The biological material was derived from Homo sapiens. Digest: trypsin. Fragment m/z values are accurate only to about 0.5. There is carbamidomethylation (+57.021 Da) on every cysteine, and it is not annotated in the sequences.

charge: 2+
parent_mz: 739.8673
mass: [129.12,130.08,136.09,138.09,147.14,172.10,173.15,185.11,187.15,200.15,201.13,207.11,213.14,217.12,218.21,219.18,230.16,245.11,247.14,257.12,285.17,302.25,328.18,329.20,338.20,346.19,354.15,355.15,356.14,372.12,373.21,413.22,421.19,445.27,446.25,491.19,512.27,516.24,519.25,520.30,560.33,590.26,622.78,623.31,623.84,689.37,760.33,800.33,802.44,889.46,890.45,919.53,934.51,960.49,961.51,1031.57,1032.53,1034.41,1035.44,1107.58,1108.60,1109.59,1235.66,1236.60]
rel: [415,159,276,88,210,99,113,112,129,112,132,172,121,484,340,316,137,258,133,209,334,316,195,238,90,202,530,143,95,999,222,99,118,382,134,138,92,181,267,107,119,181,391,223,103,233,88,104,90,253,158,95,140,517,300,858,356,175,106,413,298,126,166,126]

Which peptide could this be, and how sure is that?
{"SFHFASLEDVQAK": "99%"}

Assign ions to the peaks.
147.14 (y1), 346.19 (y3), 445.27 (y4), 560.33 (y5), 689.37 (y6), 802.44 (y7), 889.46 (y8), 960.49 (y9), 1107.58 (y10), 622.78 (y11++), 372.12 (b3), 519.25 (b4), 590.26 (b5), 919.53 (b8), 1034.41 (b9), 129.12 (y1-H2O), 200.15 (y2-H2O), 201.13 (y2-NH3), 328.18 (y3-H2O), 329.20 (y3-NH3), 217.12 (b2-H2O), 354.15 (b3-H2O), 207.11 (a2), 491.19 (a4), 355.15 (b3-H2O isotope), 373.21 (b3 isotope), 446.25 (y4 isotope), 520.30 (b4 isotope), 890.45 (y8 isotope), 961.51 (y9 isotope), 1035.44 (b9 isotope), 1108.60 (y10 isotope)

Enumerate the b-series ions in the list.
b3, b4, b5, b8 and b9.